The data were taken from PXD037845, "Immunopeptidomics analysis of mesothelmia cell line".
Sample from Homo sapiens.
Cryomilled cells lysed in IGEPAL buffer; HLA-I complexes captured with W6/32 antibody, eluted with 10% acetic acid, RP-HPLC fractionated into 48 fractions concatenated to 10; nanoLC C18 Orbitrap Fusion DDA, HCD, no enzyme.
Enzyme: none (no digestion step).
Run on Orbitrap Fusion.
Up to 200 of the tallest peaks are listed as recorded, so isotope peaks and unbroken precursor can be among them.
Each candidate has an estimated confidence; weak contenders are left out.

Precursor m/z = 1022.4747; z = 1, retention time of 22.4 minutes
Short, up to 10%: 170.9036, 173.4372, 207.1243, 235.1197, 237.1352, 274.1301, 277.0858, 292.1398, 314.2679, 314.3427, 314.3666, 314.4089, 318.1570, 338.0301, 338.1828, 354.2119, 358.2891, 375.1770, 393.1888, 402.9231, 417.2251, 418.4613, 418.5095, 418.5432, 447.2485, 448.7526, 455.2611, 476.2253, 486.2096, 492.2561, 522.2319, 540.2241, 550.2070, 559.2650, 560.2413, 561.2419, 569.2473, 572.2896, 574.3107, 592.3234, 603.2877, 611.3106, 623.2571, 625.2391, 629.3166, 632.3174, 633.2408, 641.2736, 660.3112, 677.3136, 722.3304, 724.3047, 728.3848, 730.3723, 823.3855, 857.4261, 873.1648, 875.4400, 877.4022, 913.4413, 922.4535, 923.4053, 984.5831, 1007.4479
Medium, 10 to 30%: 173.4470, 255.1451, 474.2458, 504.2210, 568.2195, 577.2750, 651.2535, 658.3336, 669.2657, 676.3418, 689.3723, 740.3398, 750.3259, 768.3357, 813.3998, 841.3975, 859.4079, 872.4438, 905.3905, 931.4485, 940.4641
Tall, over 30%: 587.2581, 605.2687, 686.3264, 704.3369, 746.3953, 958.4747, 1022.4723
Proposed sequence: M[Oxidation]EGPHTVHV
How sure: confident
Error: +2.3 ppm
Matched intensity: 55%
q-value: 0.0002
From protein: Filamin-C (FLNC, Q14315)
Residues: 444-452
Peak identities:
| m/z | ion |
|---|---|
| 255.1451 | y2 |
| 354.2119 | y3 |
| 455.2611 | y4 |
| 592.3234 | y5 |
| 689.3723 | y6 |
| 746.3953 | y7 |
| 875.4400 | y8 |
| 277.0858 | b2 |
| 568.2195 | b5 |
| 669.2657 | b6 |
| 768.3357 | b7 |
| 905.3905 | b8 |
| 237.1352 | y2-H2O |
| 574.3107 | y5-H2O |
| 728.3848 | y7-H2O |
| 857.4261 | y8-H2O |
| 504.2210 | b5-CH4SO |
| 550.2070 | b5-H2O |
| 605.2687 | b6-CH4SO |
| 651.2535 | b6-H2O |
| 704.3369 | b7-CH4SO |
| 750.3259 | b7-H2O |
| 841.3975 | b8-CH4SO |
| 540.2241 | a5 |
| 641.2736 | a6 |
| 740.3398 | a7 |
| 877.4022 | a8 |
| 958.4747 | p-CH4SO |
| 1022.4723 | p |
| 292.1398 | internal GPH |
| 338.1828 | internal HTV |
| 393.1888 | internal GPHT |